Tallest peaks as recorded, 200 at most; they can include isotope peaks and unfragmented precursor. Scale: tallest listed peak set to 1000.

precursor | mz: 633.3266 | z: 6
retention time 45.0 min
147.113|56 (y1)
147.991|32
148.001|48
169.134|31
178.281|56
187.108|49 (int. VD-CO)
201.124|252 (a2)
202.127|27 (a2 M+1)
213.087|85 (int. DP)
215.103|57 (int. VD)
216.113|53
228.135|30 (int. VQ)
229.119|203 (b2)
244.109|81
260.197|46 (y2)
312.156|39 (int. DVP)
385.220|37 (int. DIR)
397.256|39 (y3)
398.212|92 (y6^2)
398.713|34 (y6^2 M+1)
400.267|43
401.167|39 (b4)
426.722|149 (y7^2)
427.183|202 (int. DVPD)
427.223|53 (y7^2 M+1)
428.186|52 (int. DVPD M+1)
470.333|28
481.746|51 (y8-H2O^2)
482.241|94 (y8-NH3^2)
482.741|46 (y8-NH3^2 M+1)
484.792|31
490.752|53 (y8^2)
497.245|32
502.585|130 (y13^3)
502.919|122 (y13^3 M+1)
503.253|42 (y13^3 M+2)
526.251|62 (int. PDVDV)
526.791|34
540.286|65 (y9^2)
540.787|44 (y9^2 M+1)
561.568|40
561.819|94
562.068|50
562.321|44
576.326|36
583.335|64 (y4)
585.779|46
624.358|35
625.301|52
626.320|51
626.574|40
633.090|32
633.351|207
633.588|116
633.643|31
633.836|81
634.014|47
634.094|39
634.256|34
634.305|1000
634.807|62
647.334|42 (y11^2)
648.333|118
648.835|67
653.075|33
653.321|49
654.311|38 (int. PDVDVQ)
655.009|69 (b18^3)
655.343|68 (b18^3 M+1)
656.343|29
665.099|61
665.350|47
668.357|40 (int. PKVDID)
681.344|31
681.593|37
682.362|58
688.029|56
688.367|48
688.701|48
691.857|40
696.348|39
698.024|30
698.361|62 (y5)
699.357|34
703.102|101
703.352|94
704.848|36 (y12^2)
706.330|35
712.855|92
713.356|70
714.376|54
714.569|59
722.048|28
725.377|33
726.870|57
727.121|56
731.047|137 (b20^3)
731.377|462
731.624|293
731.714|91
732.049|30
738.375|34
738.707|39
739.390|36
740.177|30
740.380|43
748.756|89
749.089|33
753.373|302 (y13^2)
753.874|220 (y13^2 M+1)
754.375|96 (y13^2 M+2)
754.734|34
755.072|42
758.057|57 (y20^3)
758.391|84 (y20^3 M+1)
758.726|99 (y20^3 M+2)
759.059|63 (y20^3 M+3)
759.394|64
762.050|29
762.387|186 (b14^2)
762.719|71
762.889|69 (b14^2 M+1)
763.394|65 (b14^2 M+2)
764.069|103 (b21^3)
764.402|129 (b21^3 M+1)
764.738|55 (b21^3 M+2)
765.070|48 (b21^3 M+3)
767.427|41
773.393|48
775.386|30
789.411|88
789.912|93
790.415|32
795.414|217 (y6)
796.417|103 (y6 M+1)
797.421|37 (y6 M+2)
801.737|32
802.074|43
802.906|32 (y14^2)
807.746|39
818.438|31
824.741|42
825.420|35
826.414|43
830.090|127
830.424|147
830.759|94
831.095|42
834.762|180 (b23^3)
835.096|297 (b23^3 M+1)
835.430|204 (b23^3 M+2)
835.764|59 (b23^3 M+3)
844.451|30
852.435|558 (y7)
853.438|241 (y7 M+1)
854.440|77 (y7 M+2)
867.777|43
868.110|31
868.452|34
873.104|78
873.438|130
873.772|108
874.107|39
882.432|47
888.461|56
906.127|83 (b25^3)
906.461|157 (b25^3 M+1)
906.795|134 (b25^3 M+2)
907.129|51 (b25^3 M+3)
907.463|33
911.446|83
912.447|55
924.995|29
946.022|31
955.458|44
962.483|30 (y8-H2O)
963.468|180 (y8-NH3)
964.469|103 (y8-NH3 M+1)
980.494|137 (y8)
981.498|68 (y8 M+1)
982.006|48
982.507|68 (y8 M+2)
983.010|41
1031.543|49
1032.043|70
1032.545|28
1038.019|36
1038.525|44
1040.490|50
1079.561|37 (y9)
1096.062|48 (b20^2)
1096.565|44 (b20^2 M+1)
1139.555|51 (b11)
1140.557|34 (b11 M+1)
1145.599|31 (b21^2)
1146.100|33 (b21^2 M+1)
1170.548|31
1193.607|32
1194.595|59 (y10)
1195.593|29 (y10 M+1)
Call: VEGDLKGPEVDIRDPKVDIDVPDVDVQGPDWHLK
Estimated confidence: very high, 98%
Precursor error: -0.1 ppm
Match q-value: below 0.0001
Taxon: Homo sapiens
Order not fixed by the main ion series: V1-E2, G3-D4, L5-D11, I12-D14, P15-D18, I19-D20

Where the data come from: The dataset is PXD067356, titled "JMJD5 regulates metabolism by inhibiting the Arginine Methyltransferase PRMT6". The study's record names Homo sapiens and Mus musculus. The sample: genotype: JMJD5 wild type. enzyme=trypsin. How were the spectra acquired? On Orbitrap Fusion Lumos, using HCD.